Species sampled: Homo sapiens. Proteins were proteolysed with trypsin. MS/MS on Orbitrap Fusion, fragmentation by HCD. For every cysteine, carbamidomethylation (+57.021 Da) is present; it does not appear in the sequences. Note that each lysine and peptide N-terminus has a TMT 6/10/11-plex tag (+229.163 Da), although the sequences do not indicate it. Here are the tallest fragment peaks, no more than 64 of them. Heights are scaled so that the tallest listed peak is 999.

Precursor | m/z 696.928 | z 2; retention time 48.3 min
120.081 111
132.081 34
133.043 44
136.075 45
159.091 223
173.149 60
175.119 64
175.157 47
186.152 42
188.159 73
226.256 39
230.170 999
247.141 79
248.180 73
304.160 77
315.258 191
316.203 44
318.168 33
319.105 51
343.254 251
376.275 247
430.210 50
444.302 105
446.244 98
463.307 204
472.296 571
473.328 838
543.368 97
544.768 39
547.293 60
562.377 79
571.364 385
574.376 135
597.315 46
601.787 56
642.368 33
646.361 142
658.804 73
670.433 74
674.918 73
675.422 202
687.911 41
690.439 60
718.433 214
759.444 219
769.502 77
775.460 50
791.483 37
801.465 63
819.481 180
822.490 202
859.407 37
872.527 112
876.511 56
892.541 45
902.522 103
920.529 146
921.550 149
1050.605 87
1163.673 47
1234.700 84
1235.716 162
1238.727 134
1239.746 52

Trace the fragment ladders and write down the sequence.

The precursor ion (m/z 696.928, charge 2+) has a neutral mass of 1391.841 Da.

y ladder as read from the C-terminus, with water plus a proton (19.018) as the base:
y1 376.275: +357.257 = K(+229.16)
y2 473.328: +97.053 = P
y3 574.376: +101.048 = T
y4 675.422: +101.046 = T
y5 822.490: +147.068 = F
y7 1050.605: +228.115 = a mass that would fit D + L/I, or E + V
MH+ minus the last y ion: 342.24 = L/I with the terminal +229.16

Reading the b ions from the N-terminus, with a proton (1.007) as the start:
b1 343.254: +342.247 = L/I with the terminal +229.16
b2 472.296: +129.042 = E
b3 571.364: +99.068 = V
b4 718.433: +147.069 = F
b5 819.481: +101.048 = T
b6 920.529: +101.048 = T
Remainder from the last b ion to MH+ minus water: 454.31 = a mass that would fit K(+229.16) + P

The peptide that matches is LEVFTTPK, with a calculated mass of 1391.843 Da. Note that the steps do not separate L from I.

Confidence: 99%
Fragment ions:
376.275 → y1
473.328 → y2
574.376 → y3
675.422 → y4
822.490 → y5
1050.605 → y7
343.254 → b1
472.296 → b2
571.364 → b3
718.433 → b4
819.481 → b5
920.529 → b6
801.465 → b5-H2O
902.522 → b6-H2O
315.258 → a1
444.302 → a2
543.368 → a3
690.439 → a4
791.483 → a5
120.081 → F immonium
230.170 → intact tag